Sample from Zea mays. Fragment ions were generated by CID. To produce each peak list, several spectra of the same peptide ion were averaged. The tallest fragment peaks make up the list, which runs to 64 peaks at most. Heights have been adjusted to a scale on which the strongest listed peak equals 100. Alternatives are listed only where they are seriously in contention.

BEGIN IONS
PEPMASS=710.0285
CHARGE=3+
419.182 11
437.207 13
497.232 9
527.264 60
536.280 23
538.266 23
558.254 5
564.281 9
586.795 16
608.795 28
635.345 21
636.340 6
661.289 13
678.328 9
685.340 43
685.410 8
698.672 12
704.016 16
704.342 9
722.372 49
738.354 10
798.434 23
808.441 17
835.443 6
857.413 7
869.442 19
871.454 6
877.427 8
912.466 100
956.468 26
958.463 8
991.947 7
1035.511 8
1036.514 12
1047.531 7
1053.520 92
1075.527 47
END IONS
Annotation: y_3 +FDR (437.207), y_4 +V (536.280), y_5 +V (635.345), y_6 +S (722.372), y_7 +F (869.442), y_8 +S (956.468), y_9 +P (1053.520), y_9^2 (527.264), y_10^2 +Y (608.795), b_7 (685.340), b_8 +L (798.434), b_9 +N (912.466), b_10 +Y (1075.527), b_10^2 (538.266), b_11^2 +P (586.795), y_9-18 (1035.511), b_14-18^2 (738.354), a_10 (1047.531), precursor-18^3 (704.016), precursor-17^3 (704.342), internal-PSFS (419.182), internal-PGDLN (497.232), y_5 iso1 (636.340)
Suggested sequence: KLSSPGDLNYPSFSVVFDR
Estimated confidence: 99%
PTMs: none
Formula: C97H146N24O30
Share of listed intensity explained: 84%
Backbone bonds with an ion: 10 of 18